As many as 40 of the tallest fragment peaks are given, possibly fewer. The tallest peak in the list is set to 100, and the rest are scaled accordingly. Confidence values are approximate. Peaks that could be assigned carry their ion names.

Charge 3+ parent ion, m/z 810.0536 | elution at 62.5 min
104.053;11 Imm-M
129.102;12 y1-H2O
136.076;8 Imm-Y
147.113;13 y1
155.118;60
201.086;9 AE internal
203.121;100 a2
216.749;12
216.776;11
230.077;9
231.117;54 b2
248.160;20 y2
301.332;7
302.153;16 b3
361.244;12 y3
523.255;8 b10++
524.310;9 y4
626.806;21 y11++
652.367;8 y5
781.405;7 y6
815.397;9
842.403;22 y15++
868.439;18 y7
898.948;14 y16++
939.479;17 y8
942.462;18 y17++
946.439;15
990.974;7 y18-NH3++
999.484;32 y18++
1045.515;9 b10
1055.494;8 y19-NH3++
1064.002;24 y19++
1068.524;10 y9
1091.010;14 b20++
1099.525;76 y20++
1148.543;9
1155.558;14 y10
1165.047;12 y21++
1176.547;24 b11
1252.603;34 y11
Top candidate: VMAENSIGRSMPSEASEQYLTK
Chance of being right: 99%
Formula: C101H166N28O37S2
From protein: Neuronal cell adhesion molecule (Nrcam, Q810U4)
Order not fixed by the main ion series: G8-S10

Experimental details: Species of origin: Mus musculus. The sample: strain: C57BL/10J; extract: SDS lysate, MED FASP LysC and trypsin digest. The sample was digested using trypsin. The fragmentation method was HCD, and the measurements were made on Q Exactive HF.